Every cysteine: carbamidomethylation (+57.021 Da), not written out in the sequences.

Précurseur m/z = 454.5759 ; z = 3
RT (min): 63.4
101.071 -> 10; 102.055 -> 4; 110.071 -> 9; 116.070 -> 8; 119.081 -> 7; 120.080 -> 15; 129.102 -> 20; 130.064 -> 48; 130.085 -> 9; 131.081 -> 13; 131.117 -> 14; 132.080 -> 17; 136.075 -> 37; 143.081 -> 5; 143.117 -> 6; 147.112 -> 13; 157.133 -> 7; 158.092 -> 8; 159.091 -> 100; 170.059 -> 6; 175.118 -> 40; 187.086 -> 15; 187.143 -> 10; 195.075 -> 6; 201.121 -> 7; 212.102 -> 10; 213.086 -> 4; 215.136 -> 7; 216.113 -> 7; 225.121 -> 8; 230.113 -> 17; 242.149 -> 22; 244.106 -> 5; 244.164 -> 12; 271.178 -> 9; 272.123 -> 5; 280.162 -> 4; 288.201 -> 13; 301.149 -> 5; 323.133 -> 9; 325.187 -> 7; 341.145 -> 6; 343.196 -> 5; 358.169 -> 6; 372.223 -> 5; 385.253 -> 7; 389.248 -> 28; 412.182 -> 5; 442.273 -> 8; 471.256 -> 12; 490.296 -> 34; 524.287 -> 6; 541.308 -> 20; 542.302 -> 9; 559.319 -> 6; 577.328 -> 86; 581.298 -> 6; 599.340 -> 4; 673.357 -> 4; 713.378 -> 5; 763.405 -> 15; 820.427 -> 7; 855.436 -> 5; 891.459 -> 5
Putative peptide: IQTQAGWSTTLR
Confidence: 0.99
Modified residues: none
Elemental formula: C59H96N18O19
Precursor mass error: -3.0 ppm
Share of listed intensity explained: 57%
Bond coverage: 10 of 11
Observed mass: 1360.706 Da
Order not fixed by the main ion series: I1-Q2
Assignments:
101.071 -> 10 [imm(Q)]; 102.055 -> 4 [?]; 110.071 -> 9 [?]; 116.070 -> 8 [?]; 119.081 -> 7 [?]; 120.080 -> 15 [?]; 129.102 -> 20 [?]; 130.064 -> 48 [?]; 130.085 -> 9 [?]; 131.081 -> 13 [?]; 131.117 -> 14 [?]; 132.080 -> 17 [?]; 136.075 -> 37 [?]; 143.081 -> 5 [?]; 143.117 -> 6 [?]; 147.112 -> 13 [?]; 157.133 -> 7 [?]; 158.092 -> 8 [y1-NH3]; 159.091 -> 100 [imm(W)]; 170.059 -> 6 [?]; 175.118 -> 40 [y1]; 187.086 -> 15 [?]; 187.143 -> 10 [internal TL-CO]; 195.075 -> 6 [?]; 201.121 -> 7 [?]; 212.102 -> 10 [internal QT-H2O]; 213.086 -> 4 [?]; 215.136 -> 7 [internal TL]; 216.113 -> 7 [internal GW-CO]; 225.121 -> 8 [b2-NH3]; 230.113 -> 17 [internal QT]; 242.149 -> 22 [b2]; 244.106 -> 5 [internal GW]; 244.164 -> 12 [?]; 271.178 -> 9 [y2-NH3]; 272.123 -> 5 [?]; 280.162 -> 4 [y5-H2O 2+]; 288.201 -> 13 [y2]; 301.149 -> 5 [internal TQA]; 323.133 -> 9 [?]; 325.187 -> 7 [b3-H2O]; 341.145 -> 6 [?]; 343.196 -> 5 [b3]; 358.169 -> 6 [internal QTQ]; 372.223 -> 5 [y3-NH3]; 385.253 -> 7 [?]; 389.248 -> 28 [y3]; 412.182 -> 5 [?]; 442.273 -> 8 [?]; 471.256 -> 12 [b4]; 490.296 -> 34 [y4]; 524.287 -> 6 [?]; 541.308 -> 20 [?]; 542.302 -> 9 [?]; 559.319 -> 6 [y5-H2O]; 577.328 -> 86 [y5]; 581.298 -> 6 [b6-H2O]; 599.340 -> 4 [?]; 673.357 -> 4 [?]; 713.378 -> 5 [?]; 763.405 -> 15 [y6]; 820.427 -> 7 [y7]; 855.436 -> 5 [?]; 891.459 -> 5 [y8]

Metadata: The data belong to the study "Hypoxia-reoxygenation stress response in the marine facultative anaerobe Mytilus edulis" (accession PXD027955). The material is from Mytilus edulis. The sample: material: digestive gland mitochondria; extract: phosphoprotein enrichment; treatment: normoxic control. Digestion of the proteins employed trypsin. Instrument = Q Exactive.